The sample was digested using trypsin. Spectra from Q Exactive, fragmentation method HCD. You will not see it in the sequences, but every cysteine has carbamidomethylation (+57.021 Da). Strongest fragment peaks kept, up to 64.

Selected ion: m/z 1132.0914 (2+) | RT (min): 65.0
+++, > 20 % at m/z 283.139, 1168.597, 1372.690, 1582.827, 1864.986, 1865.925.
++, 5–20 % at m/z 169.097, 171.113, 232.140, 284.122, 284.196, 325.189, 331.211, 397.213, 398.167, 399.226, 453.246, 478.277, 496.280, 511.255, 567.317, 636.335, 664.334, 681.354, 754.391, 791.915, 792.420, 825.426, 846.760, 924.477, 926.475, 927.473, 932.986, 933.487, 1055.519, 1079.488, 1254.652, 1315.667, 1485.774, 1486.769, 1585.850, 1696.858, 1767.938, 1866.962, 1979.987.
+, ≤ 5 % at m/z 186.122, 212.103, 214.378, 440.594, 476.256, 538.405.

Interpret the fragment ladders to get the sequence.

Charge 2+ and m/z 1132.0914 put the neutral mass of the precursor at 2262.168 Da.

y series, C-terminal end first, starting from the mass of water plus a proton (19.018):
y2 232.140: +213.122 = possibly G + R, or N + V (order not shown)
y3 331.211: +99.071 = V
y4 478.277: +147.066 = F
y6 754.391: +276.114 = possibly E + F (order not shown)
y7 825.426: +71.035 = A
y8 926.475: +101.049 = T
y9 1055.519: +129.044 = E
y10 1168.597: +113.078 = L/I
y11 1315.667: +147.070 = F
y12 1372.690: +57.023 = G
y13 1485.774: +113.084 = L/I
y14 1582.827: +97.053 = P
y15 1696.858: +114.031 = N
y? 1979.987: +283.129 = possibly P + W (order not shown)
End of the y ladder to MH+: 283.19 = a stretch of undetermined residues

The b-ion series, read from the N-terminus, with a start of 1.007 (one proton):
b2 171.113: +170.106 = possibly A + V, or G + L/I (order not shown)
b3 284.196: +113.083 = L/I
b4 399.226: +115.030 = D
b5 496.280: +97.054 = P
b6 567.317: +71.037 = A
b7 681.354: +114.037 = N

Result: <170.106>LDPANPLGFLETA<276.114>FV<213.122>, incomplete where a mass is shown. I and L are not distinguished.

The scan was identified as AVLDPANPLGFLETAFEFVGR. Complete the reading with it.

170.106: AV, 170.106 by calculation
276.114: FE, 276.111 by calculation
213.122: GR, 213.123 by calculation
Total: 2262.168 Da calculated, 2262.168 Da from the precursor.

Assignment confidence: 99%
Ion assignments:
169.097 internal PA
171.113 b2
212.103 internal NP
232.140 y2
283.139 internal PAN
284.122 internal DPA
284.196 b3
325.189 internal NPL
331.211 y3
398.167 internal DPAN
399.226 b4
478.277 y4
496.280 b5
567.317 b6
664.334 b7-NH3
681.354 b7
754.391 y6
791.915 y14^2
792.420 y14^2 isotope
825.426 y7
924.477 y17-NH3^2
926.475 y8
927.473 y8 isotope
932.986 y17^2
933.487 y17^2 isotope
1055.519 y9
1168.597 y10
1315.667 y11
1372.690 y12
1485.774 y13
1486.769 y13 isotope
1582.827 y14
1696.858 y15
1767.938 y16
1864.986 y17
1979.987 y18